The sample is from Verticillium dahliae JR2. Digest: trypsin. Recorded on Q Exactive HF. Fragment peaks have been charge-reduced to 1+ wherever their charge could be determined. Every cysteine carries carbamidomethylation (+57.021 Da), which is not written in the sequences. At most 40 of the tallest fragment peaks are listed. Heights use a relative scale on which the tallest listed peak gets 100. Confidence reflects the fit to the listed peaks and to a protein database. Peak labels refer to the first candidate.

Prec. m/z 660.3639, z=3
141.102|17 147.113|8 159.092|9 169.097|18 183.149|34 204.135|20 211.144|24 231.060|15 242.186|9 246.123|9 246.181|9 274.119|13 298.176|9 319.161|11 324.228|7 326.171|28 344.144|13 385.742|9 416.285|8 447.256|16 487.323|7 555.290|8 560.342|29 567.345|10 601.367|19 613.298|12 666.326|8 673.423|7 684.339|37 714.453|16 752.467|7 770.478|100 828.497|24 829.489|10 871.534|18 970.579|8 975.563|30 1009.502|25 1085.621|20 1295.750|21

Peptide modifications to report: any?
The answer is no.

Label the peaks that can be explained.
ion	m/z
y1	147.113
y2	204.135
y3	319.161
y4	447.256
y5	560.342
y6	673.423
y7	770.478
y7^2	385.742
y8	871.534
y10	1085.621
y12	1295.750
b2	169.097
b5	555.290
b6	684.339
b9	1009.502
y7-H2O	752.467
b6-H2O	666.326
a2	141.102
PI-CO internal	183.149
PI internal	211.144
LK internal	242.186
SW-CO internal	246.123
SW internal	274.119
PIS internal	298.176
PIL internal	324.228
PID internal	326.171
PISWE internal	613.298
W immonium	159.092

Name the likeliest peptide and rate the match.
APISWEPIDVTPILKDGK (very high, 99%)

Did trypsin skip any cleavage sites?
Total missed: 1 (after K15).